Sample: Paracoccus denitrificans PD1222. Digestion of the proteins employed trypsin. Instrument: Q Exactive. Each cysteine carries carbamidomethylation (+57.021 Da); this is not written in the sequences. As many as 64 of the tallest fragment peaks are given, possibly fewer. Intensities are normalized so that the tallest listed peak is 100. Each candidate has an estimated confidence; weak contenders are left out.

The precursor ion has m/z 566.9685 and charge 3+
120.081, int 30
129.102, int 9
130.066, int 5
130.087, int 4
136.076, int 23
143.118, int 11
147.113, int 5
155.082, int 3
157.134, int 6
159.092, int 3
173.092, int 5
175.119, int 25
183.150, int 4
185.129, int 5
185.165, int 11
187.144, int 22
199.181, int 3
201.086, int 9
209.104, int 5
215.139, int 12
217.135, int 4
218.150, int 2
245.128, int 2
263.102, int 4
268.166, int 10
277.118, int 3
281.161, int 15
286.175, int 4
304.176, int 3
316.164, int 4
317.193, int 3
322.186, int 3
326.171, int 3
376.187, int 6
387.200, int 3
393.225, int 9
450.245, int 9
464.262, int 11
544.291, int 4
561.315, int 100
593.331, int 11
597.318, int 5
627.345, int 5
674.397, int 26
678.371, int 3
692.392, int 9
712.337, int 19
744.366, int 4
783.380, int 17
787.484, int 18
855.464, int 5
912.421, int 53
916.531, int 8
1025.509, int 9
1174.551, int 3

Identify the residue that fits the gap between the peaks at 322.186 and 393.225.
The gap equals 71.039 and corresponds to alanine (A), which has a residue mass of 71.037.

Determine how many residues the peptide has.
Its length is 16 residues.

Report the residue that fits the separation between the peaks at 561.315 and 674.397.
Delta = 113.082; match: leucine or isoleucine (L/I) (residue mass 113.084).

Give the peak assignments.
{"175.119": "y1 +R", "317.193": "y3 +AA", "464.262": "y4 +F", "561.315": "y5 +P", "281.161": "y5^2", "674.397": "y6 +L", "787.484": "y7 +I", "916.531": "y8 +E", "209.104": "b2 +HA", "322.186": "b3 +L", "393.225": "b4 +A", "450.245": "b5 +G", "597.318": "b6 +F", "712.337": "b7 +D", "783.380": "b8 +A", "912.421": "b9 +E", "1025.509": "b10 +I", "544.291": "y5-17", "304.176": "b3-18", "157.134": "int. AL-28", "173.092": "int. AE-28", "185.129": "int. AL", "201.086": "int. AE", "217.135": "int. PF-28", "245.128": "int. PF", "263.102": "int. FD", "316.164": "int. PFA", "387.200": "int. PFAA", "120.081": "F immonium"}

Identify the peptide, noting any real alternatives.
HALAGFDAEILPFAAR
Certainty: very high

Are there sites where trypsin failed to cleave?
No missed cleavages.